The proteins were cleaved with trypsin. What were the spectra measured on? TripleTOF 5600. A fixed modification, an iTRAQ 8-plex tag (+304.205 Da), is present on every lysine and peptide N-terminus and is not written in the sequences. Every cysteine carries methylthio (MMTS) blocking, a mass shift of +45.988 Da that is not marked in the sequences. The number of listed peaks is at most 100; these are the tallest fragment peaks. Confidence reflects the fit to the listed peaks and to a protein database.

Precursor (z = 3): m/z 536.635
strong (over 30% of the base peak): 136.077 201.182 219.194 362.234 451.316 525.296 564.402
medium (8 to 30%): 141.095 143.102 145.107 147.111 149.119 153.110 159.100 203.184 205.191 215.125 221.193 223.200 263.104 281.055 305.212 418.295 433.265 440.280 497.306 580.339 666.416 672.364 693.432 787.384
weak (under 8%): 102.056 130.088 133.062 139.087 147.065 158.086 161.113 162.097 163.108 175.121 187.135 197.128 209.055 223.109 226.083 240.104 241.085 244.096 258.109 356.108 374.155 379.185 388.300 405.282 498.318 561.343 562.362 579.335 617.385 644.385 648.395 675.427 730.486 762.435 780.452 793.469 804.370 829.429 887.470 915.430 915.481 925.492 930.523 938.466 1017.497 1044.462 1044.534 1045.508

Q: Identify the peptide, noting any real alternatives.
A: GYFDQELK (secure)

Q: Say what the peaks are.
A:
mz,ion
102.056,imm. E
136.077,imm. Y
305.212,cleaved tag
362.234,b1
451.316,y1
497.306,a2
525.296,b2
564.402,y2
672.364,b3
675.427,y3-H2O
693.432,y3
787.384,b4

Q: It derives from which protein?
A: Large ribosomal subunit protein mL49 (MRPL49, Q13405), residues 151 to 158.